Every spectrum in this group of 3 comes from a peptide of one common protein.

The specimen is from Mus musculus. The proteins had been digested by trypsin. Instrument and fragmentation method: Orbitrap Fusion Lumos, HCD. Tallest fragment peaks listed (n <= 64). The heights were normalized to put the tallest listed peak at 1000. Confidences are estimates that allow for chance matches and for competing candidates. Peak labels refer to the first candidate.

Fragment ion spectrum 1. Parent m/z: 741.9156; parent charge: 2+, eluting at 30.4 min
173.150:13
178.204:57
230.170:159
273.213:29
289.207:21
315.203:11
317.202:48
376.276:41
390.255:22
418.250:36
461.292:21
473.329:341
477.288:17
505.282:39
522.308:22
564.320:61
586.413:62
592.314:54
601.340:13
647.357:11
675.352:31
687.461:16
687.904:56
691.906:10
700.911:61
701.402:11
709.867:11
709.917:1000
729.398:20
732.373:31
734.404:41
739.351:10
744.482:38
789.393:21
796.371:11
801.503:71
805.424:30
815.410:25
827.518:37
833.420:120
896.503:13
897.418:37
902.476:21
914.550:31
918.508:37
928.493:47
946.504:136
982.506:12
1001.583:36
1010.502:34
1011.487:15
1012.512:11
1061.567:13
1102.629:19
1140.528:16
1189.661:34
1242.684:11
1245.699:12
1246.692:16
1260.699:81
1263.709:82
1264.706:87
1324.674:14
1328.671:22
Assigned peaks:
| m/z | ion |
|---|---|
| 230.170 | intact tag |
| 289.207 | a1 |
| 317.202 | b1 |
| 376.276 | y1 |
| 390.255 | a2 |
| 418.250 | b2 |
| 473.329 | y2 |
| 477.288 | a3 |
| 505.282 | b3 |
| 564.320 | a4 |
| 586.413 | y3 |
| 592.314 | b4 |
| 675.352 | b5-CH4SO |
| 687.461 | y4 |
| 709.917 | parent-CH4SO^2+ |
| 732.373 | b6-CH4SO |
| 739.351 | b5 |
| 744.482 | y5 |
| 796.371 | b6 |
| 827.518 | y6-CH4SO |
| 833.420 | b7-CH4SO |
| 897.418 | b7 |
| 914.550 | y7-CH4SO |
| 946.504 | b8-CH4SO |
| 982.506 | a8 |
| 1001.583 | y8-CH4SO |
| 1010.502 | b8 |
| 1102.629 | y9-CH4SO |
Candidate: [TMT6plex]-STSSM[Oxidation]GTLPK[TMT6plex]
Certainty: confident, 99%

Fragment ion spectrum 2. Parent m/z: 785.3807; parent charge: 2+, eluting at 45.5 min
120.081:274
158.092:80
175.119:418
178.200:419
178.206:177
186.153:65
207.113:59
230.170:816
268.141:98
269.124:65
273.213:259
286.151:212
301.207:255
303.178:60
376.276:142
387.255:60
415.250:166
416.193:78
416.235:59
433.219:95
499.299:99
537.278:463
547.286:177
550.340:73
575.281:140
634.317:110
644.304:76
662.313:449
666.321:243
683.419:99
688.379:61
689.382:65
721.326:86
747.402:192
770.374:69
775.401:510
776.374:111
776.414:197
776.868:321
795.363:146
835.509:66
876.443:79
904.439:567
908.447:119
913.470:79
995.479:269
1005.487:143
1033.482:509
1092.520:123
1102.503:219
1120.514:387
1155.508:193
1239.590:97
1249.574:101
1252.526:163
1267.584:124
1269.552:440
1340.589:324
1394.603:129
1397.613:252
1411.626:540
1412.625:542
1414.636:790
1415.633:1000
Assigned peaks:
| m/z | ion |
|---|---|
| 120.081 | Imm-F |
| 158.092 | y1-NH3 |
| 175.119 | y1 |
| 230.170 | intact tag |
| 273.213 | a1 |
| 286.151 | y2-NH3 |
| 301.207 | b1 |
| 303.178 | y2 |
| 387.255 | a2 |
| 415.250 | b2 |
| 433.219 | y3-NH3 |
| 537.278 | y4 |
| 547.286 | a3 |
| 575.281 | b3 |
| 634.317 | a4 |
| 644.304 | b4-H2O |
| 662.313 | b4 |
| 666.321 | y5 |
| 747.402 | a5 |
| 775.401 | b5 |
| 776.374 | parent-H2O^2+ |
| 776.868 | parent-NH3^2+ |
| 795.363 | y6 |
| 876.443 | a6 |
| 904.439 | b6 |
| 908.447 | y7 |
| 995.479 | y8 |
| 1005.487 | a7 |
| 1033.482 | b7 |
| 1092.520 | a8 |
| 1102.503 | b8-H2O |
| 1120.514 | b8 |
| 1155.508 | y9 |
| 1239.590 | a9 |
| 1249.574 | b9-H2O |
| 1252.526 | y10-NH3 |
| 1267.584 | b9 |
| 1269.552 | y10 |
Candidate: [TMT6plex]-ANC[Carbamidomethyl]SIEESFQR
Certainty: confident, 99%

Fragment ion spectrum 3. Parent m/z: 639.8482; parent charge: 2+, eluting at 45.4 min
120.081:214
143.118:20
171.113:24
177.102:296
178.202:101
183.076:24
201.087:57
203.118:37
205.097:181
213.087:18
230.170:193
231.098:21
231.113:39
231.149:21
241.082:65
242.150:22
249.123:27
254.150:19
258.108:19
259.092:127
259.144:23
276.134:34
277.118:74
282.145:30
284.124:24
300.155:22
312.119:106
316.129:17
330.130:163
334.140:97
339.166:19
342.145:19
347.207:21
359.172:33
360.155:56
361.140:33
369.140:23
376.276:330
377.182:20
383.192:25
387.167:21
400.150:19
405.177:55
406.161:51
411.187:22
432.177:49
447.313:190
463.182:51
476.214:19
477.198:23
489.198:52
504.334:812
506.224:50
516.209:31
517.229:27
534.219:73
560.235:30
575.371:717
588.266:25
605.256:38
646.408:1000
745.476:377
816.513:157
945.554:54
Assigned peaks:
| m/z | ion |
|---|---|
| 120.081 | Imm-F |
| 143.118 | int(AV-CO) |
| 171.113 | int(AV) |
| 177.102 | a2 |
| 183.076 | int(EA-H2O) |
| 201.087 | int(EA) |
| 205.097 | b2 |
| 230.170 | intact tag |
| 231.098 | int(EE-CO) |
| 241.082 | int(EE-H2O) |
| 242.150 | int(AVA) |
| 249.123 | int(FE-CO) |
| 259.092 | int(EE) |
| 277.118 | int(FE) |
| 282.145 | int(EAV-H2O) |
| 300.155 | int(EAV) |
| 312.119 | int(EEA-H2O) |
| 316.129 | b3-H2O |
| 330.130 | int(EEA) |
| 334.140 | b3 |
| 376.276 | y1 |
| 406.161 | int(FEE) |
| 447.313 | y2 |
| 463.182 | b4 |
| 477.198 | int(FEEA) |
| 504.334 | y3 |
| 506.224 | a5 |
| 516.209 | b5-H2O |
| 534.219 | b5 |
| 575.371 | y4 |
| 646.408 | y5 |
| 745.476 | y6 |
| 816.513 | y7 |
| 945.554 | y8 |
Candidate: GFEEAVAAGAK[TMT6plex]
Certainty: confident, 99%

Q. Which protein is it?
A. Hydroxymethylglutaryl-CoA lyase, mitochondrial (Hmgcl, P38060).

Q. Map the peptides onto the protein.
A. STSSMGTLPK (22-31), GFEEAVAAGAK (112-122), ANCSIEESFQR (139-149).

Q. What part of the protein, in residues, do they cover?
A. 32 of 325 amino acid residues (10%).